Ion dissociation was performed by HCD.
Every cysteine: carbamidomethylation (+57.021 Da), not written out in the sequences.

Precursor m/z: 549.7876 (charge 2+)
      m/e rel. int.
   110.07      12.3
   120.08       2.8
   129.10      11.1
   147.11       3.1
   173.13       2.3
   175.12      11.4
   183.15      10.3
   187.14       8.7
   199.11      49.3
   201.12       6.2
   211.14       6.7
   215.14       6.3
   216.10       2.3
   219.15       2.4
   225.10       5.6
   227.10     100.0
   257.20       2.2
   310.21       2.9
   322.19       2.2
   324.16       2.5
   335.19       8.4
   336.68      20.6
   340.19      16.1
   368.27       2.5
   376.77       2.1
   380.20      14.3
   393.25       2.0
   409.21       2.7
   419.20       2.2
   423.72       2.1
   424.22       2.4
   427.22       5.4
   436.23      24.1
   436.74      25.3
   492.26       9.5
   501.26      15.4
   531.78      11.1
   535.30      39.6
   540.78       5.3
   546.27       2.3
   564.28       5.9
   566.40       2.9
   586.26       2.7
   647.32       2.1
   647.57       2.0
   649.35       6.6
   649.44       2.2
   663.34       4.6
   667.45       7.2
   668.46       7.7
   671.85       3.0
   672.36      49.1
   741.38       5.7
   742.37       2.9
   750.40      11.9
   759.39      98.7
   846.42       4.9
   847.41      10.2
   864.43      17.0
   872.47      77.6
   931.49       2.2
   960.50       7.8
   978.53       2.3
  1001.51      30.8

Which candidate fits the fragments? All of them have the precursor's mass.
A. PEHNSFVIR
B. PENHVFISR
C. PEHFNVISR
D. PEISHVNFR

D, PEISHVNFR. The b and y ions that match come to 6 for A, 6 for B, 6 for C and 17 for D.

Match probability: 99%
Ion assignments:
ion	m/z
b2	227.10
y6	759.39
y7	872.47
a2	199.11
y5	672.36
y4	535.30
y8	1001.51
y7^2	436.74
y3	436.23
y5^2	336.68
b3	340.19
y8^2	501.26
y6^2	380.20
H immonium	110.07
y1	175.12
y8-H2O^2	492.26
internal-IS	201.12
b5	564.28
y6-H2O	741.38
internal-SH	225.10
b4	427.22
prec-H2O^2	540.78
b6	663.34
F immonium	120.08
b4-H2O	409.21
internal-SHV	324.16
b5-H2O	546.27
internal-IS-CO	173.13
y2	322.19
y3-NH3	419.20